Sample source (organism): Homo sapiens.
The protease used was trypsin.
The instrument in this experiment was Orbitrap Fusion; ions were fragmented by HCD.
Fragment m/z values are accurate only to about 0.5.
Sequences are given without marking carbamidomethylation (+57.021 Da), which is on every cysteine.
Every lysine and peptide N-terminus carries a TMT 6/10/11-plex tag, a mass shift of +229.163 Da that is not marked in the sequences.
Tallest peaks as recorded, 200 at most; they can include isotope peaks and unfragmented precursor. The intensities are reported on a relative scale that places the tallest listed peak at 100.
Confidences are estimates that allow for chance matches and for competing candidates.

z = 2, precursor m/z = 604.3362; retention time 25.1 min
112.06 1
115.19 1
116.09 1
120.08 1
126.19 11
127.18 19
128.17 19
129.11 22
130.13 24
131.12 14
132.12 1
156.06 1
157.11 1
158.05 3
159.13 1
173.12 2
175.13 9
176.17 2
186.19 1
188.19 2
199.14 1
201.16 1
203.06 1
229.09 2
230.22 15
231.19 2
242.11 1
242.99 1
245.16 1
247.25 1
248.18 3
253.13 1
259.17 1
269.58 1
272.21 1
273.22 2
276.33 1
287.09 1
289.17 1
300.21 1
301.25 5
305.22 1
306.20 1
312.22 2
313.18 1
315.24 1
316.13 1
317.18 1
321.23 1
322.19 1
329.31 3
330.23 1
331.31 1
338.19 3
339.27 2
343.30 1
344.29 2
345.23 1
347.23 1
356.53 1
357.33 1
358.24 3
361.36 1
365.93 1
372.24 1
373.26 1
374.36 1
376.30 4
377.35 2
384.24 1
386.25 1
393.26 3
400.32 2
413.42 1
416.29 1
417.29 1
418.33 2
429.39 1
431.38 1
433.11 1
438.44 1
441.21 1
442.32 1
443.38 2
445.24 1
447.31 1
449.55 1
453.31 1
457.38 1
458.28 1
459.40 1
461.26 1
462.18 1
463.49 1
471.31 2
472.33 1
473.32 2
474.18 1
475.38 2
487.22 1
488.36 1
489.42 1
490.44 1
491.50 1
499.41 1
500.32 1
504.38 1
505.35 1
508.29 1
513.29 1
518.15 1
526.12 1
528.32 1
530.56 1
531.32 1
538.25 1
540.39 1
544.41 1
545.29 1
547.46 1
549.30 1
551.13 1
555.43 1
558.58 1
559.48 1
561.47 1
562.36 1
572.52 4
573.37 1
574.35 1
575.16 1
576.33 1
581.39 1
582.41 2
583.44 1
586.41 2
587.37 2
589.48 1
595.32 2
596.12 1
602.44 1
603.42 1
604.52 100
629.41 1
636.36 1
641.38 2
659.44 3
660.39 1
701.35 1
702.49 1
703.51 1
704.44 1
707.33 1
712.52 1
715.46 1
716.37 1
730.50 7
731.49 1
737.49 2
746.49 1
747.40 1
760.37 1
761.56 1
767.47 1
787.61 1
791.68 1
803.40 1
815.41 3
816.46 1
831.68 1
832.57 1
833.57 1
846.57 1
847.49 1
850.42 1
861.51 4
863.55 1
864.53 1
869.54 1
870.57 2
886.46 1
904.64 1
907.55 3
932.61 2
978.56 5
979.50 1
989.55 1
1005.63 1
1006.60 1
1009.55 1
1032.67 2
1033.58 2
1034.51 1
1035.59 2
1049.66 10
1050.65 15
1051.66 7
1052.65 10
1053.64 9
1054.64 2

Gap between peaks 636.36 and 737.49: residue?
Between the peaks lies a gap of 101.13, matching threonine (T), for which the residue mass is 101.05.

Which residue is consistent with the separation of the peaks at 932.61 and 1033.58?
Gap of 100.97 observed, consistent with residue mass 101.05 for threonine (T).

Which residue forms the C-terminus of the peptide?
R (arginine).

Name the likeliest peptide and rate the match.
1. AGITSAMATR (0.99)

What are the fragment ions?
175.13 y1, 259.17 y2-NH3, 273.22 a1, 301.25 b1, 347.23 y3, 358.24 b2, 443.38 a3, 453.31 b3-H2O, 471.31 b3, 531.32 y5-H2O, 544.41 a4, 549.30 y5, 572.52 b4, 573.37 b4 iso1, 595.32 prec-H2O²⁺, 636.36 y6, 641.38 b5-H2O, 659.44 b5, 660.39 b5 iso1, 730.50 b6, 731.49 b6 iso1, 737.49 y7, 861.51 b7, 907.55 y9, 932.61 b8, 1033.58 b9, 1034.51 b9 iso1

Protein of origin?
Protein unc-13 homolog B (UNC13B, O14795), residues 439 to 448.